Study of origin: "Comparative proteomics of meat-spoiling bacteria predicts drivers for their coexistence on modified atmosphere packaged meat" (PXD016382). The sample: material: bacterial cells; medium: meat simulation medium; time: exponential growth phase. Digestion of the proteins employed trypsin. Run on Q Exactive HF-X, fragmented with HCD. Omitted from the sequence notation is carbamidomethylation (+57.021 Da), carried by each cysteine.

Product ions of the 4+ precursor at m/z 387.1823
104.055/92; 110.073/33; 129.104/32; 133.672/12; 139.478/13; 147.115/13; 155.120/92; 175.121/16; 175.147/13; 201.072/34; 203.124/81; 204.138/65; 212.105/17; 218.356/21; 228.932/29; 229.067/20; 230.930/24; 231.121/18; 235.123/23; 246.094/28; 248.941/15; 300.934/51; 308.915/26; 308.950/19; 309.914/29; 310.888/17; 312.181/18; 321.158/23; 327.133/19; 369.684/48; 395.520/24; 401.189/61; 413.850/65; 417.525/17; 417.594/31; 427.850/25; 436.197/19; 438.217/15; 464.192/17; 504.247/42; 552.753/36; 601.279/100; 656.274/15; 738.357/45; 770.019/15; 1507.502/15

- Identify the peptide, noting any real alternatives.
  VMNPNDHPHGGGEGK
Estimated confidence: 99%

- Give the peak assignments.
  601.28: y(12)(2+)
104.06: imm. M
203.12: a(2)
204.14: y(2)
401.19: y(12)(3+)
369.68: y(8)(2+)
738.36: y(8)
504.25: y(6)
552.75: y(11)(2+)
110.07: imm. H
129.10: y(1)-18
246.09: internal MN
235.12: internal HP
321.16: y(7)(2+)
327.13: internal PND
231.12: b(2)
212.11: internal NP
464.19: internal PNDH
438.22: y(9)(2+)
147.12: y(1)

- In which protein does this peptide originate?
  Large ribosomal subunit protein uL2 (rplB, A0AB35G078, Leuconostoc gelidum), residues 224 to 238 (other genes whose proteins hold it: 3).